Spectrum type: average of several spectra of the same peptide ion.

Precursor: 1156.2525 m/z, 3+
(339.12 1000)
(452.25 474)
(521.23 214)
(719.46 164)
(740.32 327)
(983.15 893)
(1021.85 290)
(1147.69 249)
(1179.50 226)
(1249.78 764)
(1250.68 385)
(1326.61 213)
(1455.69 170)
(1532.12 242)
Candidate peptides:
* SAVFPLQLLGFDVDPINSVQFSNHTGYPTFR (confidence 0.60)
* another sequence or form (confidence 0.40)
Identified fragments: y(6) 740.32, y(10) 1179.50, y(11) 1326.61, y(17)^2+ 983.15, y(20)^2+ 1147.69, y(22)^2+ 1249.78, y(27)^2+ 1532.12, y(27)^3+ 1021.85

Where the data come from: In terms of species, the sample is from Zea mays. Fragmentation was done with HCD. Fragment masses are of low resolution, good to about 0.5 m/z.